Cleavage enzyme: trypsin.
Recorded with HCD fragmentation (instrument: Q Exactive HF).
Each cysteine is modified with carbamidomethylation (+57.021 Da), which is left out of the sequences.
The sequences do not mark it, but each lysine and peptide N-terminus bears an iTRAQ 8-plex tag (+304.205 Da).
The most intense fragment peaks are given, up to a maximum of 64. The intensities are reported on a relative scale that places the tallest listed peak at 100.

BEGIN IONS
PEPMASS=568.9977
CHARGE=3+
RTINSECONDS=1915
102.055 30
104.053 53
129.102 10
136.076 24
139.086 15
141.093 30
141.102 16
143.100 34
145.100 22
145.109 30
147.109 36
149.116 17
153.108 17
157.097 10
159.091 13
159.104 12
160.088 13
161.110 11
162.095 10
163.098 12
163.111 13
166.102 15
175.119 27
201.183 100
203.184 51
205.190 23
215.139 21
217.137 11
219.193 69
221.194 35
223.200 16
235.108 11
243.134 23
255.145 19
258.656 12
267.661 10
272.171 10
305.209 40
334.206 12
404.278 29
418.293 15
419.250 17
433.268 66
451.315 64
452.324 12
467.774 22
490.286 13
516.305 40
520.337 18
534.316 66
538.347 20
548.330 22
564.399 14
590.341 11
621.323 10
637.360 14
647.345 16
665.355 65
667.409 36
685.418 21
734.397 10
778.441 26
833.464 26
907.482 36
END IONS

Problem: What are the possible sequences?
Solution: QTMLEIFSK
P(correct): 99%

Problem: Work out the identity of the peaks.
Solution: 102.055 [E immonium]; 104.053 [M immonium]; 305.209 [whole tag]; 334.206 [y3-18^2]; 433.268 [b1]; 451.315 [y1]; 516.305 [b2-18]; 520.337 [y2-18]; 534.316 [b2]; 538.347 [y2]; 637.360 [a3]; 647.345 [b3-18]; 665.355 [b3]; 667.409 [y3-18]; 685.418 [y3]; 778.441 [b4]; 907.482 [b5]